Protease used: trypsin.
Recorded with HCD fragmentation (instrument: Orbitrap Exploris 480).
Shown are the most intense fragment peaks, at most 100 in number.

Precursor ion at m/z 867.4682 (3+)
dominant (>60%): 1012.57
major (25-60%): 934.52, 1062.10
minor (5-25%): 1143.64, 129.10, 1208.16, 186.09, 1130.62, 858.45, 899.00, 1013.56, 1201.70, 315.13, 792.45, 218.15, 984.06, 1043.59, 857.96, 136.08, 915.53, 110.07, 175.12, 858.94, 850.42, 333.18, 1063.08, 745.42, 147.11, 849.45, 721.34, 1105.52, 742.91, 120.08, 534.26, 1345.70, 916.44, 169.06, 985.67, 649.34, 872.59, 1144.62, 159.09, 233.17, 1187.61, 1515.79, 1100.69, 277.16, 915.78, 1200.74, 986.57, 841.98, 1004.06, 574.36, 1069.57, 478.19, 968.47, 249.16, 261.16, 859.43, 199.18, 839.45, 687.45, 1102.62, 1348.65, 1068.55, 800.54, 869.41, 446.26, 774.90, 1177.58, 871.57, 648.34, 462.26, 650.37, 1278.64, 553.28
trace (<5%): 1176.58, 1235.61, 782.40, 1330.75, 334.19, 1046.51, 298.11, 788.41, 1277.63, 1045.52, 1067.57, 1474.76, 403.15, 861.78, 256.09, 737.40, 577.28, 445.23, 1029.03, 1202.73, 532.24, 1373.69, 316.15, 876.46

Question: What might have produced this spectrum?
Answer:
- GQEYVGVANVVGQPFLTHYRPIR: 0.99

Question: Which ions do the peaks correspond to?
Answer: 110.07 (imm H) | 120.08 (imm F) | 136.08 (imm Y) | 169.06 (b(2)-NH3) | 175.12 (y(1)) | 186.09 (b(2)) | 298.11 (b(3)-NH3) | 315.13 (b(3)) | 478.19 (b(4)) | 650.37 (y(10)^2+) | 742.91 (y(12)^2+) | 792.45 (y(13)^2+) | 841.98 (y(14)^2+) | 899.00 (y(15)^2+) | 934.52 (y(16)^2+) | 984.06 (y(17)^2+) | 1004.06 (y(18)-NH3^2+) | 1012.57 (y(18)^2+) | 1062.10 (y(19)^2+) | 1143.64 (y(20)^2+) | 1208.16 (y(21)^2+)
Probable second peptide in the scan: LFEGSASGAGLTVEGALR (2+), giving 261.16 (b(2)) | 534.26 (b(5)) | 745.42 (y(7)) | 915.53 (y(9)) | 986.57 (y(10)) | 1043.59 (y(11)) | 1130.62 (y(12)) | 1474.76 (y(16))